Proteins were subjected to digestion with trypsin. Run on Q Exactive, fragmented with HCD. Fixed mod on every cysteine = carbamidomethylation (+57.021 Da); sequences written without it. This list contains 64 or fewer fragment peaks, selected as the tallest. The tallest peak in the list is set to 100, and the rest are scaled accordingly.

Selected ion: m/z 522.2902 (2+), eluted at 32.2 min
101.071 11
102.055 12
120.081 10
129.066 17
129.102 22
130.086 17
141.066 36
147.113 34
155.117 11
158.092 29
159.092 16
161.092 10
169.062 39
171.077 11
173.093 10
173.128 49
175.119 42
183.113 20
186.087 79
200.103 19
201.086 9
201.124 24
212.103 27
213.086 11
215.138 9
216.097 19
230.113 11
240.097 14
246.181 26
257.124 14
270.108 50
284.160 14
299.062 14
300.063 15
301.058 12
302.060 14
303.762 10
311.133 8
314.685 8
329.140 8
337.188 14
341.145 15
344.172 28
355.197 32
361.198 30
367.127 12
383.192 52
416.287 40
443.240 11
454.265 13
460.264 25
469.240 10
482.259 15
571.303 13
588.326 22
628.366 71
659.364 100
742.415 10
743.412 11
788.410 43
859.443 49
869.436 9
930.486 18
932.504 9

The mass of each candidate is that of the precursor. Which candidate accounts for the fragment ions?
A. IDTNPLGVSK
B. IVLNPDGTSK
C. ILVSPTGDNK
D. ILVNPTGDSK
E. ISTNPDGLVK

Candidate E, ISTNPDGLVK. Series b and y, matched ions: 2 for A, 2 for B, 2 for C, 2 for D and 8 for E.

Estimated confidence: confident, 99%
Fragment assignments: {"y1": 147.11, "y2": 246.18, "y4": 416.29, "y6": 628.37, "y6^2": 314.69, "y7": 742.42, "y9": 930.49, "b2": 201.12, "y1-18": 129.10, "y1-17": 130.09, "b2-18": 183.11, "b3-18": 284.16, "a2": 173.13, "internal-PDG": 270.11, "internal-PDGL": 383.19, "internal-PDGLV": 482.26}
Probably mixed in: ANAEAQVWR, charge 2, m/z 522.76; its peaks: y1 175.12, b2 186.09, b3 257.12, y2 361.20, y3 460.26, y4 588.33, y5 659.36, y7 859.44